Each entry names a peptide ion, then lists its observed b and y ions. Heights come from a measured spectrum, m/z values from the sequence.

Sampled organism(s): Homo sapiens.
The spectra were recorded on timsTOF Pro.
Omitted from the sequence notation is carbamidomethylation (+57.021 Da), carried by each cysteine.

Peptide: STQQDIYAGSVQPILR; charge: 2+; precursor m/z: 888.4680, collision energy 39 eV
288.203	85	y2
445.204	59	b4
498.340	77	y4
560.231	28	b5
626.398	81	y5
673.315	69	b6
812.499	100	y7
869.520	50	y8
907.416	60	b8
940.557	53	y9
1051.469	47	b10
1103.621	43	y10
1150.537	52	b11
1216.705	96	y11

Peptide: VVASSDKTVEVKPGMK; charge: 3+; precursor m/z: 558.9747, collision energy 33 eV
278.153	26	y2
335.175	59	y3
432.228	84	y4
560.323	100	y5
616.339	72	y11^2
659.391	24	y6
659.855	84	y12^2
738.890	7	y14^2
788.424	33	y15^2
788.433	45	y7
988.550	52	y9

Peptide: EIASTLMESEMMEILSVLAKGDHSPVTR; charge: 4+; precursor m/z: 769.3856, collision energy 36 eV
243.134	64	b2
472.288	89	y4
498.765	52	y9^2
502.251	73	b5
640.359	88	y12^2
683.875	100	y13^2
740.418	74	y14^2
796.960	35	y15^2
811.406	88	y7
861.481	74	y16^2
868.427	27	y8
875.418	41	b8
927.001	52	y17^2
992.521	52	y18^2
1067.559	26	y10
1091.493	52	b10
1100.559	67	y20^2
1165.080	34	y21^2
1222.533	30	b11
1230.600	17	y22^2
1279.712	16	y12

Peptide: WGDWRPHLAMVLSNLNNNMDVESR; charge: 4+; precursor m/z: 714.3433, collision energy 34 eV
244.108	86	b2
391.194	59	y3
490.262	54	y4
524.759	75	b8^2
560.278	84	b9^2
605.289	81	y5
625.798	94	b10^2
675.332	59	b11^2
701.315	73	b5
731.874	100	b12^2
736.329	75	y6
775.390	84	b13^2
832.412	95	b14^2
850.372	55	y7
964.415	9	y8
1048.511	51	b8
1078.458	68	y9
1349.657	57	b11

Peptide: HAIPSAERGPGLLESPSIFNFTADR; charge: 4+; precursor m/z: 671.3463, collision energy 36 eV
209.103	39	b2
290.146	37	y2
322.187	35	b3
361.183	29	y3
462.231	100	y4
537.278	51	b11^2
584.293	46	y10^2
593.820	43	b12^2
609.299	57	y5
627.809	41	y11^2
650.362	33	b13^2
714.883	26	b14^2
723.342	60	y6
758.399	39	b15^2
805.415	26	y14^2
850.442	25	b17^2
870.410	21	y7
919.474	12	b9
983.495	37	y8
1070.526	18	y9
1167.579	21	y10
1254.611	27	y11

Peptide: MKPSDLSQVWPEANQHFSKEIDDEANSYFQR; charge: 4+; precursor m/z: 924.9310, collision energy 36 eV
559.254	32	b5
672.339	81	b6
700.341	57	y5
814.384	20	y6
885.421	65	y7
887.429	83	b8
924.924	100	y15^2
924.939	96	b16^2
1244.518	45	y10
1263.070	35	y21^2

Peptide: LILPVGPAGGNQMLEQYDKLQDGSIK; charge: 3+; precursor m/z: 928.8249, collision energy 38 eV
227.175	95	b2
340.259	84	b3
444.761	23	y8^2
593.402	52	b6
1012.491	57	y18^2
1013.027	41	b19^2
1096.536	93	y20^2
1125.047	55	y21^2
1174.581	100	y22^2
1223.108	52	y23^2
1423.706	39	y12

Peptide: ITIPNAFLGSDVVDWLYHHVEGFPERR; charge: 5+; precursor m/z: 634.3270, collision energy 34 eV
539.319	51	b5
610.356	100	b6
632.321	92	y10^2
713.852	48	y11^2
757.424	41	b7
761.405	68	y6
770.394	33	y12^2
863.434	12	y13^2
920.948	43	y14^2
970.482	33	y15^2
1020.016	15	y16^2